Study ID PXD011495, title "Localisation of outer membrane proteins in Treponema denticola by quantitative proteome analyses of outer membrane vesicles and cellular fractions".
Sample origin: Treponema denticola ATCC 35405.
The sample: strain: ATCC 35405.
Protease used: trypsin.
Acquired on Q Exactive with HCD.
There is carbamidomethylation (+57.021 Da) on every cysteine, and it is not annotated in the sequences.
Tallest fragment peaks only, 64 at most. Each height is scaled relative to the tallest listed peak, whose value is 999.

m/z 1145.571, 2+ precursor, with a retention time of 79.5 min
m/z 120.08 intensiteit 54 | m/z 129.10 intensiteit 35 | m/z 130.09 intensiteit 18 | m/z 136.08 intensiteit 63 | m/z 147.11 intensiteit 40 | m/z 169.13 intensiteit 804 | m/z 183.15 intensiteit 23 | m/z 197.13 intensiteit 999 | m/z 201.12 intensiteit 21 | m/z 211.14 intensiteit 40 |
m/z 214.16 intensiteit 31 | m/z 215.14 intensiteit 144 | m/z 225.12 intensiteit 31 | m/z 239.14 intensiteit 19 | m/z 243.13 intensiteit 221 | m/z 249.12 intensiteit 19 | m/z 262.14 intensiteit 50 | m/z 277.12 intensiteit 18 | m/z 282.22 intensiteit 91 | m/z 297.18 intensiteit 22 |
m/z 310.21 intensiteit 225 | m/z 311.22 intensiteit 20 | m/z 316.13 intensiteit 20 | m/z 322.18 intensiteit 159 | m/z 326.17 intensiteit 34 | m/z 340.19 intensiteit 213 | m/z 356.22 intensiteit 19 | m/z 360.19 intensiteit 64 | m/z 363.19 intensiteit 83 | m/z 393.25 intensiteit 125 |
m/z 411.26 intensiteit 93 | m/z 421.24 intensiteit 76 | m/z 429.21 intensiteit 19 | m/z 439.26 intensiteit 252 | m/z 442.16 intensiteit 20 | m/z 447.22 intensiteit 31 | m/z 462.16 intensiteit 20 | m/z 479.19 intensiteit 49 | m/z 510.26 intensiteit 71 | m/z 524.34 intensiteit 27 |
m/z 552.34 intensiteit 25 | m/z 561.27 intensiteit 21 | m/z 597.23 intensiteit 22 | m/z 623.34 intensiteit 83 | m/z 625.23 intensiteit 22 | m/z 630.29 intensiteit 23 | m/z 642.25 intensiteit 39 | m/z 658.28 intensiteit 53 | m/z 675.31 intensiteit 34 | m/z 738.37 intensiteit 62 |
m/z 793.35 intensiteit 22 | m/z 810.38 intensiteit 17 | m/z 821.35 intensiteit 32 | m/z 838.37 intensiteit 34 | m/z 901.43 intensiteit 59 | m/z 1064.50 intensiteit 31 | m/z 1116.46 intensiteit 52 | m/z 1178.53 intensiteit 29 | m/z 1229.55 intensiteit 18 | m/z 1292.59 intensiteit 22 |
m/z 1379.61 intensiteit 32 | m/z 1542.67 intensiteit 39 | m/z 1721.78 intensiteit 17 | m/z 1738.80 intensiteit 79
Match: ELPVIPVYSNNYYDLFTDK
Certainty: 99%
PTMs: none; Molecular formula: C108H156N22O33; Monoisotopic mass: 2289.1205 Da; Intensity explained: 49%; Cleavages seen: 16 of 18; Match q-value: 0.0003; Organism: Treponema denticola; Observed mass: 2289.127 Da
Annotation:
mz,ion
120.08,imm F
129.10,y1-H2O+
130.09,y1-NH3+
136.08,imm Y
147.11,y1+
215.14,a2+
225.12,b2-H2O+
243.13,b2+
262.14,y2+
310.21,internal-LPV
316.13,internal-SNN
322.18,b3-H2O+
340.19,b3+
360.19,internal-PVY
363.19,y3+
411.26,a4+
421.24,b4-H2O+
439.26,b4+
442.16,internal-YYD
447.22,internal-PVYS
479.19,internal-YSNN
510.26,y4+
524.34,a5+
552.34,b5+
561.27,internal-PVYSN
623.34,y5+
675.31,internal-PVYSNN
738.37,y6+
901.43,y7+
1064.50,y8+
1178.53,y9+
1292.59,y10+
1379.61,y11+
1542.67,y12+
1721.78,y14-NH3+
1738.80,y14+